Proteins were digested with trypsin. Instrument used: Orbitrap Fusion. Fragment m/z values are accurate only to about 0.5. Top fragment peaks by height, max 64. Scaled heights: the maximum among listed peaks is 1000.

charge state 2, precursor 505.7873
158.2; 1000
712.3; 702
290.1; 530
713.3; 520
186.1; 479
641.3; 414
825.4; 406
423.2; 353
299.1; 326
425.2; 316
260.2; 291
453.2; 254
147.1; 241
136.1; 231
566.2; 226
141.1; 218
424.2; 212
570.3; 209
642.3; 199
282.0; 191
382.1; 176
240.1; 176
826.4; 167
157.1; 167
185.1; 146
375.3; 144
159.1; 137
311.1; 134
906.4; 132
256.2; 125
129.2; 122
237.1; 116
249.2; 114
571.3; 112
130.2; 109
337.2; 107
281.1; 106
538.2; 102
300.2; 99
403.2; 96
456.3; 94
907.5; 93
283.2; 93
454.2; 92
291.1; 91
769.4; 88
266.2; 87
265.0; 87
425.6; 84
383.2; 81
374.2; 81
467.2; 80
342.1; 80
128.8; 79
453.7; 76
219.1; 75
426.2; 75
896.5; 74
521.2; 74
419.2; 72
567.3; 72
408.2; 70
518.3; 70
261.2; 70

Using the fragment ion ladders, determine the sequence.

The precursor m/z of 505.7873 at charge 2+ translates to a neutral mass of 1009.560 Da.

For the y series, read from the C-terminus and start from water plus a proton (19.018):
y1 147.1: +128.1 = K/Q
y2 260.2: +113.1 = L/I
y3 423.2: +163.0 = Y
y4 570.3: +147.1 = F
y5 641.3: +71.0 = A
y6 712.3: +71.0 = A
y7 825.4: +113.1 = L/I
y8 896.5: +71.1 = A
Difference between MH+ and the last y ion: 114.1 = N

Starting from a proton (1.007), the b series reads from the N-terminus:
b2 186.1: +185.1 = possibly A + N, or G + K/Q
b3 299.1: +113.0 = L/I

Match = NALAAFYLK, mass (calc.) = 1009.560 Da. The ladders do not distinguish L from I or K from Q.

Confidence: very high
Annotated peaks: 129.2 (y1-H2O+) | 136.1 (Imm-Y) | 147.1 (y1+) | 158.2 (a2+) | 186.1 (b2+) | 260.2 (y2+) | 281.1 (b3-H2O+) | 282.0 (b3-NH3+) | 299.1 (b3+) | 342.1 (a4+) | 423.2 (y3+) | 570.3 (y4+) | 641.3 (y5+) | 642.3 (y5+ isotope) | 712.3 (y6+) | 825.4 (y7+) | 826.4 (y7+ isotope) | 896.5 (y8+)